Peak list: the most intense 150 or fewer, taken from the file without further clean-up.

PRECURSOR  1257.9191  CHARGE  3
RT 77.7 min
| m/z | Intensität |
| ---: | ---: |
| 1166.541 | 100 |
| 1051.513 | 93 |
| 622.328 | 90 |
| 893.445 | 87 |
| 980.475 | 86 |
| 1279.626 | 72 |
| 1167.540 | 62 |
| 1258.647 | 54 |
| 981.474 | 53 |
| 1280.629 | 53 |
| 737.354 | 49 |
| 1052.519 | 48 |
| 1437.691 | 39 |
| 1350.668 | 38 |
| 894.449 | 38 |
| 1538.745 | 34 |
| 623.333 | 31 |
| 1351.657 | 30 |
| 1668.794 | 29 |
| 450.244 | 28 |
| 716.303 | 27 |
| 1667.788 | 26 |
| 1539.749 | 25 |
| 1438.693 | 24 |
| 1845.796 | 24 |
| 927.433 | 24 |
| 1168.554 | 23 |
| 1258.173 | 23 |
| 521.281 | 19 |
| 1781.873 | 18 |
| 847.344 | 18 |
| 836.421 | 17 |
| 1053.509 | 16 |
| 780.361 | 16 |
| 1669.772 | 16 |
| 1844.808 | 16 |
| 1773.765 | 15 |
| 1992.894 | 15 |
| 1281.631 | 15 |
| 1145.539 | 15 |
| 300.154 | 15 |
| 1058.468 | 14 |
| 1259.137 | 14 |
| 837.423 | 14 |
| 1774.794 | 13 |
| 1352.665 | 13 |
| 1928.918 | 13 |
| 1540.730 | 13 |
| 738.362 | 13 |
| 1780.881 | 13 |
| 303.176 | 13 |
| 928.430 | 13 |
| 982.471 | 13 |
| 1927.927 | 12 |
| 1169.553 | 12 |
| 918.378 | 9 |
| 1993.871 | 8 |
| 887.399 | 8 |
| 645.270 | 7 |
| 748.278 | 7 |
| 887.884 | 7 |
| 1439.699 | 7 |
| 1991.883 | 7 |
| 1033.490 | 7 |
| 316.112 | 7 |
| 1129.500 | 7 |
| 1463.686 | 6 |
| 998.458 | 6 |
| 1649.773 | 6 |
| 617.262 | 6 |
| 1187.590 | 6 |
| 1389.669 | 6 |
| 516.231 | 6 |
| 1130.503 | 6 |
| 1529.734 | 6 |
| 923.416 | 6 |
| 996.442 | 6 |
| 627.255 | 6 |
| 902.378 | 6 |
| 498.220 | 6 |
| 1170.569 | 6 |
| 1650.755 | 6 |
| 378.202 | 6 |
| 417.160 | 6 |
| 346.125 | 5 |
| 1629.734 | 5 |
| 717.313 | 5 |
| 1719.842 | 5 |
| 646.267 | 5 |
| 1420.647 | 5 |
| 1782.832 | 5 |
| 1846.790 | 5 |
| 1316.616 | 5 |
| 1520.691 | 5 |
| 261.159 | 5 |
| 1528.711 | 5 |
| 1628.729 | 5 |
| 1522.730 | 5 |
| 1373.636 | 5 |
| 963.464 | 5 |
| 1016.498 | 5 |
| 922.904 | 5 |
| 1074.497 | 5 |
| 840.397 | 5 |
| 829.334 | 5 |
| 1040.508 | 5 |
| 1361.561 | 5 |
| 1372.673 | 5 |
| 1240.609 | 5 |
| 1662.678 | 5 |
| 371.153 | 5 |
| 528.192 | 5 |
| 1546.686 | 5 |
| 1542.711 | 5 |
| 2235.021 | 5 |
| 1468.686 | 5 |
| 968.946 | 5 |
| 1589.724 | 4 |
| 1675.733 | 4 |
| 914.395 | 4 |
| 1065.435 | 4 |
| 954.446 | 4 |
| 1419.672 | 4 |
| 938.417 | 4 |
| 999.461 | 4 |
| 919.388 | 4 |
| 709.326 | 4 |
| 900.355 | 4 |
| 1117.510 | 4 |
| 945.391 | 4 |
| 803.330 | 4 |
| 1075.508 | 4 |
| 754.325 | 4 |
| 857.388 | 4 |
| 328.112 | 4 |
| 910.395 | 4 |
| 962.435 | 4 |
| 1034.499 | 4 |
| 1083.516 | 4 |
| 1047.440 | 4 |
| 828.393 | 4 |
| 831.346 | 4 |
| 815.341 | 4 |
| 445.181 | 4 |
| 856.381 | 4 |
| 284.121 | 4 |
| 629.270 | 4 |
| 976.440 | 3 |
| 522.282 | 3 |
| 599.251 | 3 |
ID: AVETDEAMAFSEQHNLAFIETSALDASGVDTAFQR
Conf.: almost certain
Mods: none
Calculated mass: 3770.7370 Da
Share of listed intensity explained: 72%
Cleavages seen: 25 of 34
Protein match: Uncharacterized protein (PTTT1_LOCUS17325, A0A8J9X3R6)
Residues: 134-168
Taxon: Phaeodactylum tricornutum
Residues whose order the peaks leave open: A1-E3, T4-D5, S11-L16, Q34-R35
Fragment ions: 261.159 = internal FI | 300.154 = b3 | 303.176 = y2 | 316.112 = internal DEA | 328.112 = internal ETD-H2O | 346.125 = internal ETD | 417.160 = internal TDEA | 450.244 = y3 | 498.220 = b5-H2O | 516.231 = b5 | 521.281 = y4 | 522.282 = y4 13C | 622.328 = y5 | 623.333 = y5 13C | 627.255 = b6-H2O | 645.270 = b6 | 716.303 = b7 | 717.313 = b7 13C | 737.354 = y6 | 738.362 = y6 13C | 829.334 = b8-H2O | 836.421 = y7 | 837.423 = y7 13C | 847.344 = b8 | 887.399 = b16(2+) | 893.445 = y8 | 894.449 = y8 13C | 914.395 = b17-NH3(2+) | 918.378 = b9 | 919.388 = b9 13C | 922.904 = b17(2+) | 963.464 = y9-NH3 | 980.475 = y9 | 981.474 = y9 13C | 982.471 = y9 13C2 | 996.442 = b18(2+) | 1033.490 = y10-H2O | 1034.499 = y10-H2O 13C | 1047.440 = b10-H2O | 1051.513 = y10 | 1052.519 = y10 13C | 1065.435 = b10 | 1117.510 = b20(2+) | 1166.541 = y11 | 1167.540 = y11 13C | 1279.626 = y12 | 1280.629 = y12 13C | 1281.631 = y12 13C2 | 1350.668 = y13 | 1419.672 = y14-H2O | 1420.647 = y14-NH3 | 1437.691 = y14 | 1438.693 = y14 13C | 1439.699 = y14 13C2 | 1528.711 = y28(2+) | 1538.745 = y15 | 1539.749 = y15 13C | 1649.773 = y16-H2O | 1650.755 = y16-NH3 | 1667.788 = y16 | 1668.794 = y16 13C | 1773.765 = b16 | 1780.881 = y17 | 1781.873 = y17 13C | 1844.808 = b17 | 1845.796 = b17 13C | 1846.790 = b17 13C2 | 1927.927 = y18 | 1928.918 = y18 13C | 1991.883 = b18 | 1992.894 = b18 13C

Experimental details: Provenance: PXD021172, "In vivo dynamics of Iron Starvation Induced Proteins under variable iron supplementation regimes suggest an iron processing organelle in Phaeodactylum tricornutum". The sample was taken from Phaeodactylum tricornutum. Recorded for this sample: material: cells. The digesting enzyme was trypsin. Mass spectrometer: Q Exactive Plus.